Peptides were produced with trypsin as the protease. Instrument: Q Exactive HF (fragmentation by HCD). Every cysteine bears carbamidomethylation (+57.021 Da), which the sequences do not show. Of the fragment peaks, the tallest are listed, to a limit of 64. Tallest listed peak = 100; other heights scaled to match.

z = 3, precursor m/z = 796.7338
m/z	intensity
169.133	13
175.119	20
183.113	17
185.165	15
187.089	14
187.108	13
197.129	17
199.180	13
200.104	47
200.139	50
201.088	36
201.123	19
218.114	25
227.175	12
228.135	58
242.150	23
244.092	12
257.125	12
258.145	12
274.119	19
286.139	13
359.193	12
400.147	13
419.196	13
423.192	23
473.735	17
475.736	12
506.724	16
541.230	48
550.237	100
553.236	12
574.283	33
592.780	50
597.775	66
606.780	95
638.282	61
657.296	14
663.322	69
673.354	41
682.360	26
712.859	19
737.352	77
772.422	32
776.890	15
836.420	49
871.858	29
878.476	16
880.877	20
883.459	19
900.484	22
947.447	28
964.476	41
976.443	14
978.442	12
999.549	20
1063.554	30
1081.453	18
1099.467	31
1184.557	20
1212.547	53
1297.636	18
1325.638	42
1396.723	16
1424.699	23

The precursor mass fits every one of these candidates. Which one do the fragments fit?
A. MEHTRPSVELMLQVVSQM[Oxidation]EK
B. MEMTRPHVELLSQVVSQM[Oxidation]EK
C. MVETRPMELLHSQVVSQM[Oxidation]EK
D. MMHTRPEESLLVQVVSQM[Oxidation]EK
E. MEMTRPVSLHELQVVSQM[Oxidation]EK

Answer: D

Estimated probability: 0.99
Assignments: y3 at 423.192 | y5 at 638.282 | y6 at 737.352 | y7 at 836.420 | y8 at 964.476 | y9 at 1063.554 | b3 at 400.147 | b5 at 657.296 | b8^2+ at 506.724 | b9 at 1099.467 | b9^2+ at 550.237 | b10 at 1212.547 | b10^2+ at 606.780 | b11 at 1325.638 | b11^2+ at 663.322 | b12 at 1424.699 | b12^2+ at 712.859 | b13^2+ at 776.890 | y2-H2O at 258.145 | y3-CH4SO at 359.193 | y5-CH4SO at 574.283 | y6-CH4SO at 673.354 | y7-CH4SO at 772.422 | y8-CH4SO at 900.484 | y8-NH3 at 947.447 | y8-H2O^2+ at 473.735 | y9-CH4SO at 999.549 | b9-H2O at 1081.453 | b9-H2O^2+ at 541.230 | b10-H2O^2+ at 597.775 | a10 at 1184.557 | a11 at 1297.636 | int SL-H2O at 183.113 | int VS at 187.108 | int LL-CO at 199.180 | int VQ-CO at 200.139 | int SL at 201.123 | int LL at 227.175 | int VQ at 228.135